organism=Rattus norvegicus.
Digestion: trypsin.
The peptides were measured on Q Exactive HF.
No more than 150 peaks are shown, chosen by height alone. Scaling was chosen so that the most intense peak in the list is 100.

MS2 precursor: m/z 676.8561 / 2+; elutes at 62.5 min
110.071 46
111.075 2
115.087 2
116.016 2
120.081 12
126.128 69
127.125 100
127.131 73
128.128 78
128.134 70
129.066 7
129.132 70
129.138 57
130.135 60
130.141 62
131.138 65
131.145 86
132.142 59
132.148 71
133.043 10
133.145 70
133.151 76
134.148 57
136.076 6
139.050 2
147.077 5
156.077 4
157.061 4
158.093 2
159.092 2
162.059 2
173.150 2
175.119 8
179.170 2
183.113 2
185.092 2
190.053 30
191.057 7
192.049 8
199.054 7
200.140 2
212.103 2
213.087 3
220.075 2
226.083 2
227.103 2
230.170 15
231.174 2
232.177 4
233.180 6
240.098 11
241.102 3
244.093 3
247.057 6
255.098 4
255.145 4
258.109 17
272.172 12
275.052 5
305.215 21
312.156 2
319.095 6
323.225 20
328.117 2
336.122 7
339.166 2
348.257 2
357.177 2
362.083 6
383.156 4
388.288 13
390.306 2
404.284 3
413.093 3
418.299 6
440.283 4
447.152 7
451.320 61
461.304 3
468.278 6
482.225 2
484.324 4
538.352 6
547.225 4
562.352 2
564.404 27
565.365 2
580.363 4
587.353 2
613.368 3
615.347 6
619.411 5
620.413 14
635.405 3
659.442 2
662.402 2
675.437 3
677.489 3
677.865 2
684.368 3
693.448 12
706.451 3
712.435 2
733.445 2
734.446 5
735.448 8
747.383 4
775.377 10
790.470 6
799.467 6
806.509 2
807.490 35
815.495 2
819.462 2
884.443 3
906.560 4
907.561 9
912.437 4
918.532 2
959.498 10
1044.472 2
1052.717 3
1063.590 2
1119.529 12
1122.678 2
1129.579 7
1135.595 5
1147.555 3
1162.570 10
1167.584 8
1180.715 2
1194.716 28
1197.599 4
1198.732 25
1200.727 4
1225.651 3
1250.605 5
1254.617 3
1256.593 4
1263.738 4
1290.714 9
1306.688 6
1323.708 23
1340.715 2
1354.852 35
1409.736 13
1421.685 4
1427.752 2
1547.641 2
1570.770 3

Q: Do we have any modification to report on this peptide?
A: Yes. Modification list: acetylation on the N-terminus, oxidation on M1 and a TMTpro tag on K8.

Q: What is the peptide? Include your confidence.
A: {"(ac)-M(ox)EQVNELK(tmtpro)": "confident, 99%"}

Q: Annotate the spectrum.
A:
126.128 tag reporter
127.125 tag reporter
127.131 tag reporter
128.128 tag reporter
128.134 tag reporter
129.132 tag reporter
129.138 tag reporter
130.135 tag reporter
130.141 tag reporter
131.138 tag reporter
131.145 tag reporter
132.142 tag reporter
132.148 tag reporter
133.145 tag reporter
133.151 tag reporter
134.148 tag reporter
162.059 a1
190.053 b1
191.057 b1 13C
255.098 b2-CH4SO
305.215 whole tag
319.095 b2
339.166 int. EQV-H2O
357.177 int. EQV
383.156 b3-CH4SO
447.152 b3
451.320 y1
482.225 b4-CH4SO
564.404 y2
675.437 y3-H2O
693.448 y3
790.470 y4-NH3
807.490 y4
906.560 y5

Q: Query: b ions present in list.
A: b1, b2 and b3.

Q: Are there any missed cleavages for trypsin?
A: Zero.